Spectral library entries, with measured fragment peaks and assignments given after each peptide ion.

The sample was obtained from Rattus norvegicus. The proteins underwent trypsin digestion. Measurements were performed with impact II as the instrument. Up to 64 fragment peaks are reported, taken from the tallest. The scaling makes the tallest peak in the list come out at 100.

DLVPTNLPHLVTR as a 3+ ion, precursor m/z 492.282
165.966 / 6
171.113 / 8
181.095 / 8
197.127 / 10
200.135 / 8
201.123 / 52 a2
215.100 / 15
227.175 / 7
229.116 / 34 b2
230.146 / 6
237.120 / 6
243.159 / 12
249.129 / 8
251.148 / 9
295.140 / 15 internal PTN-H2O
298.168 / 6
313.150 / 38 internal PTN
313.194 / 6 y5 2+
314.636 / 7
329.182 / 12 internal TNL
329.403 / 9
333.193 / 6
348.177 / 8
348.200 / 8 internal LPH
361.717 / 13 y6 2+
376.233 / 10
383.224 / 9 y10 3+
398.234 / 26
402.213 / 12
418.261 / 9 y7 2+
419.236 / 22
426.232 / 7 internal PTNL
428.226 / 9
431.234 / 6
449.221 / 8
461.248 / 12
473.300 / 6
474.281 / 17
488.319 / 13 y4
507.290 / 9
514.230 / 8
515.328 / 10
535.272 / 6
548.282 / 29
574.335 / 36 y10 2+
584.390 / 15
605.331 / 8
620.305 / 7
625.379 / 12 y5
660.366 / 8
661.377 / 41
665.356 / 16
685.361 / 20
702.390 / 18
722.435 / 100 y6
743.443 / 7
749.889 / 6
774.445 / 32
815.435 / 12
815.476 / 9
835.518 / 11 y7
851.430 / 7
949.556 / 37 y8
1051.622 / 8
ID confidence: 0.99

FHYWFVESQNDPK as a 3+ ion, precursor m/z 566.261
169.135 / 19
178.063 / 18
185.127 / 46
187.141 / 27
189.085 / 26
230.111 / 14
237.126 / 16 y4 2+
243.148 / 16
244.124 / 39
244.163 / 73 y2
268.109 / 34
275.159 / 15
283.132 / 17
285.136 / 94 b2
300.157 / 16
304.131 / 16
351.621 / 13
353.177 / 19
358.120 / 31
358.216 / 24
392.616 / 15
408.198 / 20
419.265 / 26
422.153 / 21
438.248 / 13
441.715 / 13
448.194 / 62 b3
450.260 / 15
454.887 / 15
461.772 / 16
491.272 / 22
497.214 / 23 internal YWF
512.208 / 22
551.752 / 18
575.207 / 22
599.825 / 23
602.324 / 13
604.274 / 20 b9-NH3 2+
634.270 / 52 b4
658.309 / 16
667.315 / 31
675.375 / 32
682.348 / 17
688.327 / 100 y6
690.372 / 15
698.300 / 15
742.329 / 15
742.371 / 14
747.863 / 18
752.343 / 46
754.360 / 37
781.341 / 68 b5
781.414 / 15
783.329 / 26
788.447 / 17
799.353 / 14 y7-H2O
809.410 / 17
817.366 / 86 y7
826.420 / 19
880.416 / 15 b6
908.477 / 18
916.506 / 14
1010.503 / 16
1064.470 / 19
ID confidence: 0.99

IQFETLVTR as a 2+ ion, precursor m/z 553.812
167.086 / 3
185.471 / 3
199.105 / 5
208.099 / 6
215.137 / 4 internal TL
217.138 / 6
225.119 / 3 b2-NH3
231.111 / 9
238.121 / 3
242.150 / 3 b2
242.508 / 3
249.125 / 6
253.174 / 4
254.152 / 5
259.142 / 4 y2-NH3
260.350 / 3
276.165 / 8 y2
277.111 / 4
320.169 / 3
330.143 / 4
360.154 / 6 internal FET-H2O
366.169 / 3
375.237 / 8 y3
378.168 / 7 internal FET
381.213 / 3
388.152 / 3
390.194 / 3
446.223 / 3
488.317 / 13 y4
489.197 / 3
519.712 / 3
520.079 / 3
562.328 / 3
572.348 / 3 y5-NH3
574.284 / 3
589.362 / 29 y5
591.155 / 3
591.711 / 3
617.331 / 3
621.326 / 3
629.258 / 3
634.326 / 16
648.252 / 5
649.392 / 3
656.844 / 3
660.837 / 3
690.852 / 3
700.403 / 3 y6-H2O
702.033 / 3
706.364 / 3
712.282 / 3
718.404 / 25 y6
747.331 / 4
766.378 / 3
847.481 / 4 y7-H2O
865.475 / 100 y7
904.420 / 3
912.426 / 3
933.520 / 3
975.516 / 14 y8-H2O
976.503 / 7 y8-NH3
977.527 / 9
993.537 / 15 y8
1057.576 / 3
ID confidence: 0.99